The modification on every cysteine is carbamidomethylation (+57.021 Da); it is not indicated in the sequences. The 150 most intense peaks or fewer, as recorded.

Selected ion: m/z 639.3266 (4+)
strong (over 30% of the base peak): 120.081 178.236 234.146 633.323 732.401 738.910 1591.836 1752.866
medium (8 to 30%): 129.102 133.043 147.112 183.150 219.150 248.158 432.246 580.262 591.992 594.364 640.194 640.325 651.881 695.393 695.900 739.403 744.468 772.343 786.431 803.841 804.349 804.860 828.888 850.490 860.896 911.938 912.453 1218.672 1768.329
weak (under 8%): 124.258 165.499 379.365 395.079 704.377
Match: LKEDFVACDSSDDRPLIIFVSK
Assignment confidence: 0.90
Calculated mass: 2553.2785 Da
Precursor error: -0.5 ppm
Explained intensity: 48%
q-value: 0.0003
From protein: Ribosome assembly protein 1 (LOC113503609, A0A7E5WLA0)
Location: 397-418
Taxon: Trichoplusia ni
Neutral mass: 2553.277 Da
Order not fixed by the main ion series: L1-F5, A7-C8, D13-V20
Assignments:
- y1, 147.11
- y2, 234.15
- y10++, 594.36
- y11++, 651.88
- y12++, 695.39
- y13++, 738.91
- y14, 1591.84
- y16++, 911.94
- b5, 633.32
- b6, 732.40
- y1-H2O, 129.10
- imm. F, 120.08
- imm. C(cam), 133.04
- y12++ iso1, 695.90

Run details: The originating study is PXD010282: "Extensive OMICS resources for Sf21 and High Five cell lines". The study covers Spodoptera frugiperda and Trichoplusia ni. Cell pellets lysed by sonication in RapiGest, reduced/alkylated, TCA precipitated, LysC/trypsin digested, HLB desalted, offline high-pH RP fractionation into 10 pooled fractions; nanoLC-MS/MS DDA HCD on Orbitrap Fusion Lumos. Experimental condition: strain: High Five; material: cells; extract: tryptic peptides, high pH reversed-phase prefractionated; method: MaxQuant Andromeda peak list, HCD FTMS. Enzyme used for proteolysis: trypsin. Fragments with a clear isotope pattern were recalculated as singly charged ions.